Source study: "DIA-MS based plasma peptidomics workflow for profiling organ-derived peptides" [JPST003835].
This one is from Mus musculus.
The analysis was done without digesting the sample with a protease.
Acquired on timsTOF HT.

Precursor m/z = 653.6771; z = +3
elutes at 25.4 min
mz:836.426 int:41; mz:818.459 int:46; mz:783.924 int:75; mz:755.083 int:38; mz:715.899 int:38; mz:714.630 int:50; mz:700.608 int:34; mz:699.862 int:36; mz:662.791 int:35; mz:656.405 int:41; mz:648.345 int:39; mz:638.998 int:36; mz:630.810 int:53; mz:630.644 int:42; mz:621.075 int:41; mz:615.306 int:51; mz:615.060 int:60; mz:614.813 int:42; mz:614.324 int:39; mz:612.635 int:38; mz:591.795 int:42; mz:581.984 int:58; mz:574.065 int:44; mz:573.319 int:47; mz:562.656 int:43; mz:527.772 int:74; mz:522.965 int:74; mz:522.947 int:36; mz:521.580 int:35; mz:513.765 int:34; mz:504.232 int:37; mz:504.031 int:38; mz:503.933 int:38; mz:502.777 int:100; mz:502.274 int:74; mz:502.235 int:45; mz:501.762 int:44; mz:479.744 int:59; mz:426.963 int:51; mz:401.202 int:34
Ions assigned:
818.46 y7
501.76 y9++
783.92 y14++
527.77 b9++
614.81 b11++
699.86 b13++
Match: TQYHAVEKPSSGLSIRW
Probability correct: 0.90
Modifications: none
Formula: C88H135N25O26
Mass error: +4.3 ppm
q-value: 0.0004
Protein match: Cytosolic iron-sulfur assembly component 3 (Ciao3, Q7TMW6)
Protein positions: 460-476
Taxon: Mus musculus
Precursor neutral mass: 1958.009 Da
Stretches of unproven order: T1-Y3, H4-K8, G12-L13, S14-W17